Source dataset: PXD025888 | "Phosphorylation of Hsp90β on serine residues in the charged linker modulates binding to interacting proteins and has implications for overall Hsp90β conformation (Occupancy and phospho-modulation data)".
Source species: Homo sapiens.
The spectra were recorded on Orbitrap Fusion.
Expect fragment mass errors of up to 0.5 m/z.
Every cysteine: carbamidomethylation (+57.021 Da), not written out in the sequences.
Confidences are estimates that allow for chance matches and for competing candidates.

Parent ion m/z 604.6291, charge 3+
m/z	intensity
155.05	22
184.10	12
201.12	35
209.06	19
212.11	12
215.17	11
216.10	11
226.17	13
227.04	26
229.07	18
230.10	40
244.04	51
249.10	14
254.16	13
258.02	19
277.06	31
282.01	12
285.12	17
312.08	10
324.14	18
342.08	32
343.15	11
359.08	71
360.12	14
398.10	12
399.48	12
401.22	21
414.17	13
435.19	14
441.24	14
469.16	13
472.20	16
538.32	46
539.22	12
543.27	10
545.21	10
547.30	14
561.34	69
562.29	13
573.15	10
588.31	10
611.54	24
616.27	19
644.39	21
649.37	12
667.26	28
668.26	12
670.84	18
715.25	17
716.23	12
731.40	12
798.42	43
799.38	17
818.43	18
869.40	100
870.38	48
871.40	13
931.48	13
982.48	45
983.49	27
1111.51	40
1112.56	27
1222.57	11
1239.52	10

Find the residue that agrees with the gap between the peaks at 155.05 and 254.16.
The observed gap, 99.11, agrees with the residue mass of valine (V), 99.07.

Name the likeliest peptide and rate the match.
DQDLTQEIAMEHFVK[Label:13C(6)15N(2)]
Estimated confidence: high, 99%

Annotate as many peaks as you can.
155.05 y1 | 201.12 y3++ | 227.04 b2-NH3 | 244.04 b2 | 254.16 y2 | 342.08 b3-NH3 | 359.08 b3 | 360.12 b3 13C | 401.22 y3 | 414.17 y10+++ | 435.19 y7++ | 472.20 b4 | 538.32 y4 | 539.22 y4 13C | 545.21 a5 | 573.15 b5 or b10++ | 667.26 y5 | 668.26 y5 13C | 670.84 y11++ | 798.42 y6 | 799.38 y6 13C | 869.40 y7 | 870.38 y7 13C | 982.48 y8 | 983.49 y8 13C | 1111.51 y9 | 1112.56 y9 13C | 1222.57 y10-NH3 | 1239.52 y10

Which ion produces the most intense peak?
Ion y7 is the peak at m/z 869.40: the last 7 residues (AMEHFVK), charge 1+.